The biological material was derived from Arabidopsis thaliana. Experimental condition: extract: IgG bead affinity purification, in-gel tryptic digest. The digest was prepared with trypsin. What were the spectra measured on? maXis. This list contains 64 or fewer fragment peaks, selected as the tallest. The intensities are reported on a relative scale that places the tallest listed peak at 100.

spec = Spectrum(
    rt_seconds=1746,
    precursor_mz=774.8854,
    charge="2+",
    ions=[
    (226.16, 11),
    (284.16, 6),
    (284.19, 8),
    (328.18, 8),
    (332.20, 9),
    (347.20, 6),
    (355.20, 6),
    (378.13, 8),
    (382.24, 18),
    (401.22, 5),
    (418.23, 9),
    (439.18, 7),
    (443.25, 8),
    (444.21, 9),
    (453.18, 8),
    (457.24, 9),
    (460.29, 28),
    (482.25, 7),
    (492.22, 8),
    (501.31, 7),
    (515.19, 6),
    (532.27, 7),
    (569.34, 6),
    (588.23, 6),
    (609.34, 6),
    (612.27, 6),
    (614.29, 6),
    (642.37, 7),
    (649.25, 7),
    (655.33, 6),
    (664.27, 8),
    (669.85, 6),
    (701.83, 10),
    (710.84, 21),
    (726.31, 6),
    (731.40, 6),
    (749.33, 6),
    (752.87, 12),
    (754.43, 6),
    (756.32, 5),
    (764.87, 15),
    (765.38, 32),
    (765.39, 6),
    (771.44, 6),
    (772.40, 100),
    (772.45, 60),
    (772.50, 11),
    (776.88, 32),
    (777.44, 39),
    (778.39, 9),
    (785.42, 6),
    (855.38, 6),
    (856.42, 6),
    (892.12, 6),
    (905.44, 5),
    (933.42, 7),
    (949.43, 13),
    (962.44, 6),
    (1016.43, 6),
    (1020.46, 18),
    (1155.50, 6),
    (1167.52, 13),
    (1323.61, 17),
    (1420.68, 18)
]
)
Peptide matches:
#1 KPGVFSNDEDALTR - 65%
#2 KPGVFSNDEDAITR - 25%
Leucine and isoleucine cannot be told apart here.
Neutral mass: 1547.756 Da
Peak annotations under the best match: 460.29 y4, 933.42 y8, 1020.46 y9 +S, 1167.52 y10 +F, 1323.61 y12 +GV, 1420.68 y13 +P, 710.84 y13++, 226.16 b2 +KP, 382.24 b4 +GV, 701.83 y13-H2O++, 401.22 int. PGVF